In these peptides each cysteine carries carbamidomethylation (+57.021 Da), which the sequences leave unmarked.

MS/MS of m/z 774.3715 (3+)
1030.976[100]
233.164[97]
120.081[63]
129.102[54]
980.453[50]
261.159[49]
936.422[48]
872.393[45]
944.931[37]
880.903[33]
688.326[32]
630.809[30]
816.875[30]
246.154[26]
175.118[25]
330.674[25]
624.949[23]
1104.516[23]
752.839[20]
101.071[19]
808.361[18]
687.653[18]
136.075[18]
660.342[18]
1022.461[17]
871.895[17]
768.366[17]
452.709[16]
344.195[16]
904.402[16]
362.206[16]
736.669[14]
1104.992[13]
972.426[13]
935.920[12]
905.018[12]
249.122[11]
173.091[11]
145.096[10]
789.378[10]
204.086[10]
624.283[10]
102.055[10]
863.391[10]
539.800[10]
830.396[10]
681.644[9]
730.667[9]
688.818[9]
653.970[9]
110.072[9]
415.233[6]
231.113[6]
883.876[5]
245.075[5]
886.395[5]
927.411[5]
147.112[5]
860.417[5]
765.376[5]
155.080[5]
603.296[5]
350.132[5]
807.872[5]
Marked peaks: 1030.976 y17 2+ | 233.164 a2 | 120.081 Imm-F | 980.453 y16 2+ | 261.159 b2 | 936.422 y15-NH3 2+ | 872.393 y14-NH3 2+ | 944.931 y15 2+ | 880.903 y14 2+ | 688.326 y11 2+ | 630.809 y10 2+ | 816.875 y13 2+ | 246.154 y2 | 175.118 y1 | 330.674 y5 2+ | 1104.516 y18 2+ | 752.839 y12 2+ | 101.071 Imm-Q | 808.361 y13-NH3 2+ | 687.653 y17 3+ | 660.342 y5 | 1022.461 y17-NH3 2+ | 871.895 y14-H2O 2+ | 768.366 precursor-H2O 3+ | 452.709 y7 2+ | 344.195 b3-H2O | 904.402 y7 | 362.206 b3 | 935.920 y15-H2O 2+ | 249.122 int FT | 173.091 int TA | 145.096 int TA-CO | 102.055 Imm-E | 653.970 y16 3+ | 415.233 b4-H2O | 231.113 int FT-H2O | 245.075 int ED | 886.395 y7-H2O | 155.080 int TA-H2O | 807.872 y13-H2O 2+
Sequences that fit:
- IFTAQQQEDIKDEDEREAR, probability 99%
Modified residues: none; Molecular formula: C96H153N29O38; Precursor error: -0.2 ppm; Bond coverage: 13 of 18; From protein: FAS-associated factor 1 (FAF1, Q9UNN5); Protein's organism: Homo sapiens; Order not shown by the fragments: I10-D12, E13-D14, E15-E17

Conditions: Organism: Homo sapiens. Sample conditions: material: ejaculated spermatozoa. The method of fragmentation was HCD.